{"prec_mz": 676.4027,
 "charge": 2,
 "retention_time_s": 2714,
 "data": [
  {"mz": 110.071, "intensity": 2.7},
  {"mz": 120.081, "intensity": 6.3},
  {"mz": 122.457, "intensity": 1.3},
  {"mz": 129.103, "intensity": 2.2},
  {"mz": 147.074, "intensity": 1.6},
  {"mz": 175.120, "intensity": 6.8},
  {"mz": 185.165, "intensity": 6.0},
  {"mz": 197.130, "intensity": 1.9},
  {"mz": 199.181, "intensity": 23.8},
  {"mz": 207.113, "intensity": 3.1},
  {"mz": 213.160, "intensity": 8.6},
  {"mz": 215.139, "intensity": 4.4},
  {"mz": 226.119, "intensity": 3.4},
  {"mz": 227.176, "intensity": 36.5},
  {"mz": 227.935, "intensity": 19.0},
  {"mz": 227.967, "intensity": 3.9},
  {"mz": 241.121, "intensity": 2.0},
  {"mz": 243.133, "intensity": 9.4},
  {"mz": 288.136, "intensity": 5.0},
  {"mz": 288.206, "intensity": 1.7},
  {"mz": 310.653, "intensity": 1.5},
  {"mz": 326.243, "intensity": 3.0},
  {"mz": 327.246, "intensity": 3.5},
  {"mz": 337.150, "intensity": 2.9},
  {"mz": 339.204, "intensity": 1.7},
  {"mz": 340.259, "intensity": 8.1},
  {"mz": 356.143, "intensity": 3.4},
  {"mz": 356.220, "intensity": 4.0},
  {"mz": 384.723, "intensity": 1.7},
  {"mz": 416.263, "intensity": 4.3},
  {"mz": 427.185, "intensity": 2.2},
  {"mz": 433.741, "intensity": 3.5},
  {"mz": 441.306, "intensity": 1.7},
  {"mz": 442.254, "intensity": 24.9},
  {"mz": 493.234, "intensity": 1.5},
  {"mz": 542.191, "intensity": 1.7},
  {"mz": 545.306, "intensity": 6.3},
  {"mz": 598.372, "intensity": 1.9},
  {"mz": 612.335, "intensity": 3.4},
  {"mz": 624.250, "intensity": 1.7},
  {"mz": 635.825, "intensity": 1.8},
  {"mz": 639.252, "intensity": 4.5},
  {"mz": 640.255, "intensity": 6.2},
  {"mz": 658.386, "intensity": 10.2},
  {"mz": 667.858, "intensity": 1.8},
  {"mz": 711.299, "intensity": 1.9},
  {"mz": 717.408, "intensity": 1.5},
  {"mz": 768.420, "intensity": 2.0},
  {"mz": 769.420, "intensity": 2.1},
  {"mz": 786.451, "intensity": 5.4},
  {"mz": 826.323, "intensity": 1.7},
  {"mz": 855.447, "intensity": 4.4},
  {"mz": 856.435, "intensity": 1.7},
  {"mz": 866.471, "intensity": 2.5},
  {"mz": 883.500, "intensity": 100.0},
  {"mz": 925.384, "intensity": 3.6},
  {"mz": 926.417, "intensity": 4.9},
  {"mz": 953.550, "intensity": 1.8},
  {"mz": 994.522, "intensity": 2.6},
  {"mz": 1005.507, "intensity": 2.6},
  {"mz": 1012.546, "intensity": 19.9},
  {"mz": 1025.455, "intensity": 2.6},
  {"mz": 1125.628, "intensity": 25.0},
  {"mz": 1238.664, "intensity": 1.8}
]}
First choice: LLLEPQLEQLR, 99%
Mods: none; Chemical formula: C61H106N16O18; Calculated monoisotopic mass: 1350.7871 Da; Matched intensity: 69%; Backbone bonds with an ion: 9 of 10; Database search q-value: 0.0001; Order not fixed by the main ion series: none
What each peak is: 883.500 y7 | 227.176 b2 | 1125.628 y9 | 442.254 y7++ | 199.181 a2 | 1012.546 y8 | 658.386 y5 | 243.133 internal-LE | 340.259 b3 | 175.120 y1 | 545.306 y4 | 786.451 y6 | 215.139 internal-LE-CO | 416.263 y3 | 356.220 internal-LLE | 433.741 y7-NH3++ | 226.119 internal-PQ | 866.471 y7-NH3 | 769.420 y6-NH3 | 384.723 y6-H2O++ | 288.206 y2 | 339.204 internal-PQL

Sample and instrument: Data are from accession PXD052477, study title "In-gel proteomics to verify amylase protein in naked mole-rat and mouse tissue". Organisms in this study: Mus musculus and Heterocephalus glaber. Tissue homogenized in RIPA, SDS-PAGE, gel bands (22-65 kDa) excised, reduced, alkylated, trypsin digested, StageTip cleanup; nanoLC C18 on Orbitrap Exploris 480 with FAIMS (-40/-60 V), DDA top 12. Sample details: extract: in-gel tryptic digest. Protease: trypsin. The instrument in this experiment was Orbitrap Exploris 480; ions were fragmented by HCD.